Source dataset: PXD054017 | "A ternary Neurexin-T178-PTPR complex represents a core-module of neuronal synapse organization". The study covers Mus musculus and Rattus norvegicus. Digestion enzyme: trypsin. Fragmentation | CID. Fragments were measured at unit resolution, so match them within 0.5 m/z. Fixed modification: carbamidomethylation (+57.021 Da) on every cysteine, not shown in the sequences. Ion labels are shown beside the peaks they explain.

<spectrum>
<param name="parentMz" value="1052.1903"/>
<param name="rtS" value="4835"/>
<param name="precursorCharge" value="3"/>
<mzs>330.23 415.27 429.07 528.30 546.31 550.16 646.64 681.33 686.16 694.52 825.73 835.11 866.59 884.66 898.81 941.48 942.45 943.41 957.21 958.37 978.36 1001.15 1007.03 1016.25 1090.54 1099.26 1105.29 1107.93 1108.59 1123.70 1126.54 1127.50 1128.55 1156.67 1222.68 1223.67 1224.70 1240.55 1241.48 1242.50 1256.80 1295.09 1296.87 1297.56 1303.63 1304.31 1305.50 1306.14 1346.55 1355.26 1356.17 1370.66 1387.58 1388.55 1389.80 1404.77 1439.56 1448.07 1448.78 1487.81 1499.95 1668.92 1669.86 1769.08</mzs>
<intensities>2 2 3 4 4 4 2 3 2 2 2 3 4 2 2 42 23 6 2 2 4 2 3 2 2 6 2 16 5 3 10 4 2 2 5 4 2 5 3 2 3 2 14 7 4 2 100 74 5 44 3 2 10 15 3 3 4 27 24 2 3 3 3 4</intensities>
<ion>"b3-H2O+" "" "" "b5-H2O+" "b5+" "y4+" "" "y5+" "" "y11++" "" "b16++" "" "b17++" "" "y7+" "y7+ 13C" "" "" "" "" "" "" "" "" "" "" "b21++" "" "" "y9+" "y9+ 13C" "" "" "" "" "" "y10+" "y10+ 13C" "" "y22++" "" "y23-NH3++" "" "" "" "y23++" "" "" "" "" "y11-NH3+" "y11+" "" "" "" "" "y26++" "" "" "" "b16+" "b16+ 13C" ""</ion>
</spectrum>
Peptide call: FISVVPSNFIGHLSGLVFNGQPYMDQCK 0.90
Modifications: only the fixed ones
Precursor error: +2.4 ppm
Explained intensity: 52%
Bonds covered: 10 of 27
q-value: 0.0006
Measured neutral mass: 3153.549 Da
Residues the ladder does not order: F1-I2, S3-V5, S7-L16, G20-Q21, P22-Y23, D25-K28